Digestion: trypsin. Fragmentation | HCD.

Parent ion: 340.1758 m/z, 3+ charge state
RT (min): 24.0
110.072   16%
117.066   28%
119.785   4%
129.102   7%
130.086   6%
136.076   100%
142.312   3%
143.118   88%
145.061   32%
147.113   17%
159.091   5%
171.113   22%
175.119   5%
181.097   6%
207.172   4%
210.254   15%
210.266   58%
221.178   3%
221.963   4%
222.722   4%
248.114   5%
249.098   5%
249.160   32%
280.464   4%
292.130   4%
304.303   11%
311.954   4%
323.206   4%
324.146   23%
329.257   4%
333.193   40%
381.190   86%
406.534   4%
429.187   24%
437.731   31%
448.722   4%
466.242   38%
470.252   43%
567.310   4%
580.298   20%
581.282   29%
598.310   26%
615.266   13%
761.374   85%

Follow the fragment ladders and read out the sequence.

Given a precursor m/z of 340.1758 and a charge of 3+, the neutral mass equals 1017.506 Da.

y ions read from the C-terminal end; the starting point is water plus a proton (19.018):
y1 147.113: +128.095 = K
y2 333.193: +186.080 = W
y3 470.252: +137.059 = H
y4 598.310: +128.058 = Q
y5 761.374: +163.064 = Y
Mass difference, last y ion to MH+: 257.14 = a gap (could be E + K, or R + T, in either order)

The steps fix {257.14}YQHWK, where a mass stands for residues that they leave open.

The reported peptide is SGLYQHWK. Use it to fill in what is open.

- SGL: calculated 257.138, observed 257.14
Its calculated mass is 1017.503 Da, and the precursor gives 1017.506.

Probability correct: 99%
Peak annotations: 110.072 [Imm-H], 117.066 [a2], 129.102 [y1-H2O], 130.086 [y1-NH3], 136.076 [Imm-Y], 143.118 [internal-GL-CO], 145.061 [b2], 147.113 [y1], 159.091 [Imm-W], 171.113 [internal-GL], 292.130 [internal-YQ], 324.146 [internal-HW], 333.193 [y2], 381.190 [y5++], 429.187 [internal-YQH], 437.731 [y6++], 466.242 [y7++], 470.252 [y3], 580.298 [y4-H2O], 581.282 [y4-NH3], 598.310 [y4], 615.266 [internal-YQHW], 761.374 [y5]